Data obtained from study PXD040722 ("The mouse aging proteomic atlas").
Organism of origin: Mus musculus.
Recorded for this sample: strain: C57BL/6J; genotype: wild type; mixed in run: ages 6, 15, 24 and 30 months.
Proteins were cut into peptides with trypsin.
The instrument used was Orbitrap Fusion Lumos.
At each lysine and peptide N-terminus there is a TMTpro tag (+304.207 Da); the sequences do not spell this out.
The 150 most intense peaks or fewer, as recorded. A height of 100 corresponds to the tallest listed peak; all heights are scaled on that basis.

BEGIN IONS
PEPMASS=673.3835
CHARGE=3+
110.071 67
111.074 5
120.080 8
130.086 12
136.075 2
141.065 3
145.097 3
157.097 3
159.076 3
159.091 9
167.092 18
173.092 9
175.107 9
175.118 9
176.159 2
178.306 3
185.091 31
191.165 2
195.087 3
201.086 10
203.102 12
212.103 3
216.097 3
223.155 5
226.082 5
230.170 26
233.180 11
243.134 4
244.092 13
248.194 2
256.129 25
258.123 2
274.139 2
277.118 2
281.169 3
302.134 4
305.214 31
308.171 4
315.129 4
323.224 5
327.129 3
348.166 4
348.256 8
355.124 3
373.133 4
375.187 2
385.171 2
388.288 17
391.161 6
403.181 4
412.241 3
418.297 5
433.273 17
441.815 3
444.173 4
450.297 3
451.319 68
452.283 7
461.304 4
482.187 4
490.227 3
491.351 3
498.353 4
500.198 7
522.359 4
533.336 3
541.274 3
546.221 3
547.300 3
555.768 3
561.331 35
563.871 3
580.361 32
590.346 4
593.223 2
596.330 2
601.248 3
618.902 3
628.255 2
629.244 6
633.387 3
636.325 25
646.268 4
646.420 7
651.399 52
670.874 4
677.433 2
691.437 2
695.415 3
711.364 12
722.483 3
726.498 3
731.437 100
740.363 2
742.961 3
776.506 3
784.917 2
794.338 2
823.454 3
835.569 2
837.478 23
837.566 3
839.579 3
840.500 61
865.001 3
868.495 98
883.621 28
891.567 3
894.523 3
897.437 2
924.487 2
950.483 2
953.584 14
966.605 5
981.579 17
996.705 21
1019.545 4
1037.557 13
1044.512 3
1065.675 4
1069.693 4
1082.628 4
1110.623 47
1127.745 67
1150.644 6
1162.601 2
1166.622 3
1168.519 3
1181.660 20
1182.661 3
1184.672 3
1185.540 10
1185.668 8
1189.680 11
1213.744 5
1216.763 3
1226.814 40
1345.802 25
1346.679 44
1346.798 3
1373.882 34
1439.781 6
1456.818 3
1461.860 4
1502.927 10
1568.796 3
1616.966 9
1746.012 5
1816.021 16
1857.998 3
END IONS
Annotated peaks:
mz,ion
110.071,imm(H)
111.074,imm(H) iso1
159.091,imm(W)
167.092,internal-GH-CO
173.092,internal-EA-CO
195.087,internal-GH
201.086,internal-EA
243.134,internal-IE
258.123,internal-AW
305.214,intact tag
308.171,internal-LGH
433.273,b(1)
451.319,y(1)
533.336,a(2)
547.300,b(7)-NH3++
561.331,b(2)
580.361,y(2)
633.387,y(3)-H2O
646.420,a(3)
651.399,y(3)
731.437,b(4)
784.917,y(11)-NH3++
837.478,y(4)
840.500,a(5)
868.495,b(5)
953.584,a(6)
981.579,b(6)
1019.545,y(6)-H2O
1037.557,y(6)
1082.628,a(7)
1110.623,b(7)
1150.644,y(7)
1181.660,b(8)
1182.661,b(8) iso1
Proposed peptide: QQLGHIEAWAEK - confident
Modifications: only the fixed ones
Calculated mass: 2017.1242 Da
Intensity explained: 49%
Neutral mass: 2017.129 Da
Order not fixed by the main ion series: L3-G4